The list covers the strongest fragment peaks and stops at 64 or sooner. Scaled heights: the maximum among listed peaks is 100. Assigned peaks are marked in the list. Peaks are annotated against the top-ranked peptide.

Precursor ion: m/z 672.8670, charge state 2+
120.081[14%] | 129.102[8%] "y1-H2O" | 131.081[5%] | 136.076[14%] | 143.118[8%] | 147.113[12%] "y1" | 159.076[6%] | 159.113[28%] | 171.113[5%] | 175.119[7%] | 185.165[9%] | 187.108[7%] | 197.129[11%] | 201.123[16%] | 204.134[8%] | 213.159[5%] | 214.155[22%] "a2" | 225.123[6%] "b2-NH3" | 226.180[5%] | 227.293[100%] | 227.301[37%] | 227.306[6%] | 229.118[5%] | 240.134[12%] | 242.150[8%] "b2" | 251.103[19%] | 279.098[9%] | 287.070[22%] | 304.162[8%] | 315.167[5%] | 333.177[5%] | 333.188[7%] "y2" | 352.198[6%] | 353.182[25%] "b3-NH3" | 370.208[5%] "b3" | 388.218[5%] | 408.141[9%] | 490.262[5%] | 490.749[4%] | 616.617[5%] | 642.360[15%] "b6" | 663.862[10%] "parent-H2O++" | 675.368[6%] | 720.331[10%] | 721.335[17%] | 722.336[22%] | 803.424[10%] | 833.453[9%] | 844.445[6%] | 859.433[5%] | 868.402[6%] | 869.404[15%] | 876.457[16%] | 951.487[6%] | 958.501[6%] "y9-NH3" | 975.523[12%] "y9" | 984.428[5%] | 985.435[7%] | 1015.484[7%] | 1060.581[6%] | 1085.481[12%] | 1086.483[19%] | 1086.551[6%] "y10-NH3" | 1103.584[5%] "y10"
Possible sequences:
1. QLQSGKALADWK (very likely, 90%)
PTMs: none; Calculated mass: 1343.7197 Da; Mass error: -0.2 ppm; Explained intensity: 20%; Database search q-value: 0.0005; From protein: Myosin-15 (MYH15, Q9Y2K3); Taxon: Homo sapiens

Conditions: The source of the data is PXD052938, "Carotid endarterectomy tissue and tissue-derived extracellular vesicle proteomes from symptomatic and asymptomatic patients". The sample was taken from Homo sapiens. Protein cleavage by trypsin. The measurements used Orbitrap Exploris 480 as the mass spectrometer and HCD for fragmentation.